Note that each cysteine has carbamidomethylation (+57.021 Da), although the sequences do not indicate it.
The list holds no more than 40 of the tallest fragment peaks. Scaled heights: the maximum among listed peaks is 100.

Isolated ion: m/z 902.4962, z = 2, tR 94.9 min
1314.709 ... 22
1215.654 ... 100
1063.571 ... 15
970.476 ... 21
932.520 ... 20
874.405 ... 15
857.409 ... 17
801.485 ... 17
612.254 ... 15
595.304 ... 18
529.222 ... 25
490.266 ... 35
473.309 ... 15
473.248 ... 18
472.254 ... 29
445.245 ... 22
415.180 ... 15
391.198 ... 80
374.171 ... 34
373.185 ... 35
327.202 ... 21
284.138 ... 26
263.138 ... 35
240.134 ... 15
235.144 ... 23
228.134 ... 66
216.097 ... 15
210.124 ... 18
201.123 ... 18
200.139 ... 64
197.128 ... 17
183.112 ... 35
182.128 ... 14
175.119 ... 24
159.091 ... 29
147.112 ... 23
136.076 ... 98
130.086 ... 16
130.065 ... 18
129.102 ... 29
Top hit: QVYVVPWMNTINLVK
Conf.: confident
Modified residues: none | Formula: C85H134N20O21S | Calculated mass: 1802.9753 Da | Error: +1.4 ppm | Share of listed intensity explained: 77% | Bonds covered: 8 of 14 | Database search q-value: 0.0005 | From protein: Uncharacterized protein (JEQ12_004284, A0A6P9FQW5) | Taxon: Ovis aries | Precursor neutral mass: 1802.978 Da | Cleavage: one end was not made by the enzyme
Annotation: 147.11 -> y1 +K | 473.31 -> y4 +NLV | 801.49 -> y7 +NTI | 932.52 -> y8 +M | 1215.65 -> y10 +PW | 1314.71 -> y11 +V | 228.13 -> b2 +QV | 391.20 -> b3 +Y | 490.27 -> b4 +V | 129.10 -> y1-H2O | 130.09 -> y1-NH3 | 210.12 -> b2-H2O | 373.19 -> b3-H2O | 374.17 -> b3-NH3 | 472.25 -> b4-H2O | 200.14 -> a2 | 197.13 -> int(VP) | 216.10 -> int(NT) | 235.14 -> int(VY-CO) | 263.14 -> int(VY) | 284.14 -> int(PW) | 327.20 -> int(NLV) | 415.18 -> int(PWM) | 529.22 -> int(PWMN) | 136.08 -> imm Y | 159.09 -> imm W

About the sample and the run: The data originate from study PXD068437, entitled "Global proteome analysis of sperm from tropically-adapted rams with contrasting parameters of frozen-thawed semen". The sample originates from Ovis aries. Experimental condition: strain: hair sheep. Peptides were generated by digestion with trypsin. The measurements were made on Q Exactive Plus.